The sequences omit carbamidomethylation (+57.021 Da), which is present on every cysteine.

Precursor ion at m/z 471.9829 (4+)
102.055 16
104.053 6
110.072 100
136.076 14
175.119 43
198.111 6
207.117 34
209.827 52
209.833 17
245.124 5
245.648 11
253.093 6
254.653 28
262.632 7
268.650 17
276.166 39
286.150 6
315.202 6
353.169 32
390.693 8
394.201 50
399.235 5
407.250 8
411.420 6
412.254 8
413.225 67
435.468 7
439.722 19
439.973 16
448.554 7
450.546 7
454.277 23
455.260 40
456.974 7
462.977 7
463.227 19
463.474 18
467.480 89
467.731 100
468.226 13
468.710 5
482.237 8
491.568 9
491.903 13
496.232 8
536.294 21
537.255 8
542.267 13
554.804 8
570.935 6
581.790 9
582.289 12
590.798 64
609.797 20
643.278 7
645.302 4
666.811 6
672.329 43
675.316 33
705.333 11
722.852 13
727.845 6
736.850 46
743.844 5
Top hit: ERLHMLREDYEHTR (secure)
Mass error: -1.9 ppm
Intensity explained: 75%
Protein match: Autism susceptibility gene 2 protein (AUTS2, Q8WXX7)
Organism: Homo sapiens
Order taken from the database: L6-D9
Labelled peaks:
m/z 102.055: a1+
m/z 104.053: immonium M
m/z 110.072: immonium H
m/z 136.076: immonium Y
m/z 175.119: y1+
m/z 198.111: y3-H2O++
m/z 207.117: y3++
m/z 262.632: y4-H2O++
m/z 268.650: b4++
m/z 276.166: y2+
m/z 286.150: b2+
m/z 353.169: y5++
m/z 394.201: b9+++
m/z 399.235: b3+
m/z 407.250: RLH internal
m/z 413.225: y3+
m/z 439.722: y13++++
m/z 439.973: y13++++ iso1
m/z 448.554: b10+++
m/z 450.546: y10+++
m/z 467.480: prec-H2O++++
m/z 467.731: prec-NH3++++
m/z 491.568: b11+++
m/z 491.903: b11+++ iso1
m/z 496.232: y11+++
m/z 536.294: b4+
m/z 537.255: b12+++
m/z 542.267: y4+
m/z 570.935: b13+++
m/z 581.790: b9-H2O++
m/z 582.289: b9-NH3++
m/z 590.798: b9++
m/z 609.797: y9++
m/z 672.329: b10++
m/z 675.316: y10++
m/z 705.333: y5+
m/z 727.845: b11-H2O++
m/z 736.850: b11++
m/z 743.844: y11++

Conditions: The sample comes from Homo sapiens. Recorded for this sample: strain: U2OS; material: cells; extract: SUMO-modified peptides enriched; method: Q Exactive HF, fractionated; fraction: fraction 2. Digestion enzyme: trypsin. Precursor fragmentation: HCD.